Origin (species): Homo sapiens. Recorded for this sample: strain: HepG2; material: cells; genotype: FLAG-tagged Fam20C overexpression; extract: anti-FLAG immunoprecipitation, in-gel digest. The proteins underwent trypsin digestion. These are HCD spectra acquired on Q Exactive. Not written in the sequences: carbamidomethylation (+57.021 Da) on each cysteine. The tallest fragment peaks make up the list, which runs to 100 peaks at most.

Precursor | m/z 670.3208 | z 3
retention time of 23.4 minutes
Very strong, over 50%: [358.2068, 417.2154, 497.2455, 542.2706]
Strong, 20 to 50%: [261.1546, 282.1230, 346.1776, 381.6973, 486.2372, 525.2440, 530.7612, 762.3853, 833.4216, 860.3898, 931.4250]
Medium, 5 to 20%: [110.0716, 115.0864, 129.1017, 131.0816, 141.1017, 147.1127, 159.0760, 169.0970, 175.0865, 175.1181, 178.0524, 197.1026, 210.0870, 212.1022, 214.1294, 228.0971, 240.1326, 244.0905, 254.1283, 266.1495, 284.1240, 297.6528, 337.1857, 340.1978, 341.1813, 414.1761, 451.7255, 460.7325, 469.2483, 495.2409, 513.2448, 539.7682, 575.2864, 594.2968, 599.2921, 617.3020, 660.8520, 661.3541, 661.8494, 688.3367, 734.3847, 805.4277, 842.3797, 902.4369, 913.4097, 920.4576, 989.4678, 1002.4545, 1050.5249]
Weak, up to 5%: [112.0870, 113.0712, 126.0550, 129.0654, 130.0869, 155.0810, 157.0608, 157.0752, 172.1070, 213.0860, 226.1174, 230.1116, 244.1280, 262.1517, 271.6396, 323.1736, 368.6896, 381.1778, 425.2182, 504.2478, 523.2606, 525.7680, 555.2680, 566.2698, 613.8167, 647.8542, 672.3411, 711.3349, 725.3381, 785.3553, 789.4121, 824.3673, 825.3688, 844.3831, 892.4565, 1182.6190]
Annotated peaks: {"y1": 147.1127, "y2": 261.1546, "y2++": 131.0816, "y3": 358.2068, "y5": 617.3020, "y6": 688.3367, "y8": 860.3898, "y9": 931.4250, "y10": 1002.4545, "b2": 214.1294, "b5": 497.2455, "b6": 594.2968, "b6++": 297.6528, "b7++": 346.1776, "b8": 762.3853, "b8++": 381.6973, "b9": 833.4216, "b9++": 417.2154, "b10": 920.4576, "b10++": 460.7325, "b11++": 504.2478, "b12++": 539.7682, "b13++": 575.2864, "b17++": 725.3381, "y1-H2O": 129.1017, "y1-NH3": 130.0869, "y2-NH3": 244.1280, "y3-H2O": 340.1978, "y3-NH3": 341.1813, "y4-H2O": 542.2706, "y7-H2O": 785.3553, "y8-H2O": 842.3797, "y9-H2O": 913.4097, "b2-NH3": 197.1026, "b10-H2O": 902.4369, "b10-H2O++": 451.7255, "b11-H2O": 989.4678, "b11-H2O++": 495.2409, "b12-H2O++": 530.7612, "a5": 469.2483, "a9": 805.4277, "a10": 892.4565, "internal AG": 129.0654, "internal PA-CO": 141.1017, "internal PG": 155.0810, "internal AS": 159.0760, "internal PA": 169.0970, "internal PN": 212.1022, "internal AAS": 230.1116, "internal PAA": 240.1326, "internal AGD": 244.0905, "internal PPA": 266.1495, "internal PGE": 284.1240, "internal PPAA": 337.1857, "internal PGEP": 381.1778, "internal W(ox)PN": 414.1761, "R-NH3 immonium": 112.0870}
First choice: GRPGEPPAASSAAGDAGW(ox)PNK, probability 90%
Modifications: oxidation on W18
Formula: C85H129N27O30
Explained intensity: 73%
Species: Homo sapiens
Measured neutral mass: 2007.941 Da